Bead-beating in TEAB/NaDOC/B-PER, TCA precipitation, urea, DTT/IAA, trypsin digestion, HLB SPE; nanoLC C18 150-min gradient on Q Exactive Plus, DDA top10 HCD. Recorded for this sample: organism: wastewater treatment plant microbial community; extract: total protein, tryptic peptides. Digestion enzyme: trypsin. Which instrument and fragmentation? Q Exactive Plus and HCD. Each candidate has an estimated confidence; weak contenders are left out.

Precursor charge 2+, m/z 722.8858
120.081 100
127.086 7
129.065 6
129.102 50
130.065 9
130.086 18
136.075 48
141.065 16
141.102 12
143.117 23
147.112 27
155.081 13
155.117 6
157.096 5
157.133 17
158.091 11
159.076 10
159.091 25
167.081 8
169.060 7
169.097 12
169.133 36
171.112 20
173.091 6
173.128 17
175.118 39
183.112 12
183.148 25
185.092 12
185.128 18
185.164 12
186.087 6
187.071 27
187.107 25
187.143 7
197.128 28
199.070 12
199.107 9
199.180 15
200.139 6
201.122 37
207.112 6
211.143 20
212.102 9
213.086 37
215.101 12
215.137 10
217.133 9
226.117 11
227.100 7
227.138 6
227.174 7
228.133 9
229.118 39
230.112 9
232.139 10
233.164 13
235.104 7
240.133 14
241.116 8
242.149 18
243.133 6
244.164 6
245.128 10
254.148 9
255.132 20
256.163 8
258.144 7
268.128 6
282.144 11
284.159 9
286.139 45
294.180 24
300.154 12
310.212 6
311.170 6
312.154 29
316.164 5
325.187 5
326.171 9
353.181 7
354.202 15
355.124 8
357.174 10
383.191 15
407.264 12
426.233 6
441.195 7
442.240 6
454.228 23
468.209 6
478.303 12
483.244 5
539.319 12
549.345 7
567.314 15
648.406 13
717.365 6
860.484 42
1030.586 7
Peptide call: ADVEGLPDVAALFK
Match confidence: firm
Monoisotopic mass: 1443.7609 Da
Error: -2.7 ppm
Cleavages seen: 9 of 13
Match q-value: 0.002
Measured neutral mass: 1443.757 Da
Ions assigned:
imm(F)	120.081
y1-H2O	129.102
b3	286.139
y8	860.484
int PDV	312.154
b2	187.071
y1	147.112
y2	294.180
int PDVAA	454.228
y1-NH3	130.086
int VAA	242.149
int PDVAAL	567.314
int GLPD	383.191
y6	648.406
y4	478.303
y3	407.264
int EGL	300.154
int EGL-H2O	282.144
int DVAA	357.174
a2	159.076
int LPD	326.171
int AAL	256.163
a3	258.144
b2-H2O	169.060
y10	1030.586
b3-H2O	268.128